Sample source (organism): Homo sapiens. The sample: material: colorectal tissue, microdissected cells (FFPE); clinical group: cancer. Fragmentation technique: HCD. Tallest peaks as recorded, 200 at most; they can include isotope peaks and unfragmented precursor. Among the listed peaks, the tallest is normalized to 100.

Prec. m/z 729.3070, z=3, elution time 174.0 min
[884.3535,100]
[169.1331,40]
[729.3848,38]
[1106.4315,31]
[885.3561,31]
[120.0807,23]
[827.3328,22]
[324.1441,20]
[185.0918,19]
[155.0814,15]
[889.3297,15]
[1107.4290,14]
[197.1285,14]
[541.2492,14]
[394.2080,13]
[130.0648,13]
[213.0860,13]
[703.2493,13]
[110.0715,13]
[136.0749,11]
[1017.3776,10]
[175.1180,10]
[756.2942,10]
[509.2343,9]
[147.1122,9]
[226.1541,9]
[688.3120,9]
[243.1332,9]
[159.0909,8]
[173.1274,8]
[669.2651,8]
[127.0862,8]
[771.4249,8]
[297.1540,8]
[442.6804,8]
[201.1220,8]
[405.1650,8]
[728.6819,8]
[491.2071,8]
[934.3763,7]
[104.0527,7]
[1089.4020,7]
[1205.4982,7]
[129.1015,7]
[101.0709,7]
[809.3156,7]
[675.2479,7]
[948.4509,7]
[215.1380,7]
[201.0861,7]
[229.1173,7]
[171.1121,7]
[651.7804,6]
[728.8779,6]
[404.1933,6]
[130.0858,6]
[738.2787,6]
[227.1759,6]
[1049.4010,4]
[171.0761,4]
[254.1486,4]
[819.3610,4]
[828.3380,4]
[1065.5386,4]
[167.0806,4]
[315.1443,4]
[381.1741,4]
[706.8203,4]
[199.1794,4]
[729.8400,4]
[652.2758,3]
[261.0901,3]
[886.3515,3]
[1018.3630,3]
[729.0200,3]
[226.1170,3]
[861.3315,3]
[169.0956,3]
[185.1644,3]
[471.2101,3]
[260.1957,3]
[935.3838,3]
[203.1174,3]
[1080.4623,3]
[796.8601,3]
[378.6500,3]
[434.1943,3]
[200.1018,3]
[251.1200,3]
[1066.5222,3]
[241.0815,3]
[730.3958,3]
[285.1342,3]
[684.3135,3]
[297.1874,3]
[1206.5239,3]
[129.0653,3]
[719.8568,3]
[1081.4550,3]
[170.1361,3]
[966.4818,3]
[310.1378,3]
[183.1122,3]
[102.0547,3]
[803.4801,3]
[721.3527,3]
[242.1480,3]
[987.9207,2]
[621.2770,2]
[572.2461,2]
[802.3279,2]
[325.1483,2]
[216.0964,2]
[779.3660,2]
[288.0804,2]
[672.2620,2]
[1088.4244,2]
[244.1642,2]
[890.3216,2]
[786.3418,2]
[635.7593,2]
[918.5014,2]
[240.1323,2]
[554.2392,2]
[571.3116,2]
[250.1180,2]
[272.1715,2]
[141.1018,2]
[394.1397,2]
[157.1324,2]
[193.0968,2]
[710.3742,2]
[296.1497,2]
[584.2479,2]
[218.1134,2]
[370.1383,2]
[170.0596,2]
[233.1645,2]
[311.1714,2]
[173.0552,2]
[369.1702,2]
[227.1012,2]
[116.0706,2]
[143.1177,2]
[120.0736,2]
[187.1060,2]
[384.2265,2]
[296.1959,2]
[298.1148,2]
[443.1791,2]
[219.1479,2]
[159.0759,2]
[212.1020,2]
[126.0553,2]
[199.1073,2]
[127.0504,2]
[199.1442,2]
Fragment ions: 218.1134 = y2, 404.1933 = y3, 541.2492 = y4, 688.3120 = y5, 819.3610 = y6, 934.3763 = y7, 1049.4010 = y8, 1106.4315 = y9, 1205.4982 = y10, 651.7804 = y11++, 213.0860 = b2, 310.1378 = b3, 381.1741 = b4, 509.2343 = b5, 669.2651 = b6, 756.2942 = b7, 827.3328 = b8, 884.3535 = b9, 1080.4623 = b11, 200.1018 = y2-H2O, 201.0861 = y2-NH3, 802.3279 = y6-NH3, 1088.4244 = y9-H2O, 1089.4020 = y9-NH3, 738.2787 = b7-H2O, 809.3156 = b8-H2O, 185.0918 = a2, 127.0862 = int(GP-CO), 129.0653 = int(AG), 141.1018 = int(PA-CO), 155.0814 = int(GP), 159.0759 = int(SA), 169.0956 = int(PA), 169.1331 = int(PV-CO), 173.0552 = int(GD), 197.1285 = int(PV), 216.0964 = int(SAG), 226.1170 = int(AGP), 254.1486 = int(GPV), 285.1342 = int(FH), 288.0804 = int(GDD), 296.1497 = int(HW-CO), 297.1540 = int(PAQ), 311.1714 = int(GPVG), 315.1443 = int(WQ), 324.1441 = int(HW), 394.1397 = int(DMF), 394.2080 = int(PPAQ), 471.2101 = int(FHW), 554.2392 = int(PPAQC[Carbamidomethyl]), 101.0709 = Q immonium, 104.0527 = M immonium, 110.0715 = H immonium, 120.0807 = F immonium, 159.0909 = W immonium, 170.1361 = int(PV-CO) iso1, 325.1483 = int(HW) iso1, 828.3380 = b8 iso1, 885.3561 = b9 iso1, 886.3515 = b9 iso2, 935.3838 = y7 iso1, 1107.4290 = y9 iso1
What it could be: {"DPPAQC[Carbamidomethyl]SAGPVGDDMFHWQA": 0.99}
Mods: carbamidomethylation on C6 | Chemical formula: C94H132N26O31S2 | Theoretical neutral mass: 2184.8993 Da | Backbone bonds with an ion: 17 of 19